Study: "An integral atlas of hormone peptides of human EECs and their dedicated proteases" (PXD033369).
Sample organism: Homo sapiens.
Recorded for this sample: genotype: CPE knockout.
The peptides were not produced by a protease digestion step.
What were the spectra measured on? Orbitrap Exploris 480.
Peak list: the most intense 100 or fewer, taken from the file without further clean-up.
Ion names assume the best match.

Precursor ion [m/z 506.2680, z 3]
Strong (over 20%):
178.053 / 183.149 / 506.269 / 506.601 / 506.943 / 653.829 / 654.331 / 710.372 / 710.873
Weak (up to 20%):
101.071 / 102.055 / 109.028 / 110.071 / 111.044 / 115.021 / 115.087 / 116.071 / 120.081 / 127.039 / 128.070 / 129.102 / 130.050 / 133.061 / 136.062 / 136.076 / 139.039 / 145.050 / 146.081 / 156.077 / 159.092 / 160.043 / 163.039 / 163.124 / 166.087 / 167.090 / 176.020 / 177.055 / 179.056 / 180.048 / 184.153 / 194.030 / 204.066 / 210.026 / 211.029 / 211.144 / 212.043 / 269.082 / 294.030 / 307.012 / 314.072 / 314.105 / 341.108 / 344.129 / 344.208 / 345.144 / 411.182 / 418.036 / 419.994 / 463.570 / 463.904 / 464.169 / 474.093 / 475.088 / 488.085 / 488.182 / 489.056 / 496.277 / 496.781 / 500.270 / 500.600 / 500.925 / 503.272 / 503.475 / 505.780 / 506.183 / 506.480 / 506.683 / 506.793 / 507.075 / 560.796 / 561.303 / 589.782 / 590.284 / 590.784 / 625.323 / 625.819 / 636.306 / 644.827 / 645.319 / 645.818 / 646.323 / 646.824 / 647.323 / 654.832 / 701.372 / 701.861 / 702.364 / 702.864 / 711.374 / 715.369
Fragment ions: y8^2 496.28 | y9^2 560.80 | y10^2 625.32 | y11^2 653.83 | y12^2 710.37 | b2 211.14 | y1-18 129.10 | y11-18^2 644.83 | y11-17^2 645.32 | y12-18^2 701.37 | y12-17^2 701.86 | a2 183.15 | precursor-18^3 500.27 | precursor^3 506.27 | Imm-Q 101.07 | Imm-E 102.06 | Imm-F 120.08 | a2+i 184.15 | y8^2+i 496.78 | precursor^3+i 506.60 | y9^2+i 561.30 | y10^2+i 625.82 | y11-17^2+i 645.82 | y11^2+i 654.33 | y11^2+2i 654.83 | y12-17^2+i 702.36 | y12-17^2+2i 702.86 | y12^2+i 710.87 | y12^2+2i 711.37
Peptide: PLGEEFREGARQK
Chance of being right: 99%
Formula: C65H105N21O21
Matched intensity: 65%
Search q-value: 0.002
Protein match: Apolipoprotein A-I (APOA1, P15497)
Protein's organism: Bos taurus
Residues the ladder does not order: F6-K13